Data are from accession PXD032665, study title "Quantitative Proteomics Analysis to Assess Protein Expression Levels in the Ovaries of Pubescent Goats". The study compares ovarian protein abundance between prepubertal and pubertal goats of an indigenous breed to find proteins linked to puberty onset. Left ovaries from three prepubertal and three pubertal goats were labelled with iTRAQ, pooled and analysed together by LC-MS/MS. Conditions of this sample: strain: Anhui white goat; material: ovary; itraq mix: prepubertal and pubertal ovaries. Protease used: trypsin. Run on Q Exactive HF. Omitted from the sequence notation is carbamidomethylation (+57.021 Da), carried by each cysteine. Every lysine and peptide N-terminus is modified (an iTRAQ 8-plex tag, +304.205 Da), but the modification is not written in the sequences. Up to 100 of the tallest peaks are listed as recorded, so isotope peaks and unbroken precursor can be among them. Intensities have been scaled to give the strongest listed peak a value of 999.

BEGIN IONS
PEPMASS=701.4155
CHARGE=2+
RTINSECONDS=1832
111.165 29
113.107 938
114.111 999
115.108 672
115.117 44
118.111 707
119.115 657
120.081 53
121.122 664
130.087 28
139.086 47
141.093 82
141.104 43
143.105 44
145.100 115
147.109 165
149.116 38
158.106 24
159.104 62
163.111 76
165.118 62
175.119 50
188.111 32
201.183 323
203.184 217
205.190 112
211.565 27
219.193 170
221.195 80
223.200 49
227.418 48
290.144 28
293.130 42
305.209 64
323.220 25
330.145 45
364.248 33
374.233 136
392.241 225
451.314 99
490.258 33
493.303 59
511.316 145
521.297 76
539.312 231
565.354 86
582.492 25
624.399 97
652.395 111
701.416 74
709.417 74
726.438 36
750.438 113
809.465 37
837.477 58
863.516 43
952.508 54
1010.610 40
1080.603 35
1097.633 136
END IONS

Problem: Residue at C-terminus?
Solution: The residue is lysine (K).

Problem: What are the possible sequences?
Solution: {"SFIGQNK": "99%"}

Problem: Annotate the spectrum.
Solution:
reporter ion: 113.107
reporter ion: 114.111
reporter ion: 115.108
reporter ion: 115.117
reporter ion: 118.111
reporter ion: 119.115
reporter ion: 121.122
cleaved tag: 305.209
a1: 364.248
b1: 392.241
y1: 451.314
a2: 511.316
b2-H2O: 521.297
b2: 539.312
y2: 565.354
a3: 624.399
b3: 652.395
parent(2+): 701.416
b4: 709.417
y4: 750.438
b5: 837.477
y5: 863.516
y6: 1010.610

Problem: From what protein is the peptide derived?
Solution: RUN and FYVE domain-containing protein 1 (RUFY1, A0A452G2M1), residues 150 to 156.

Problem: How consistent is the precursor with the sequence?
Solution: Theory gives m/z 701.4191; the error is then -5.2 ppm.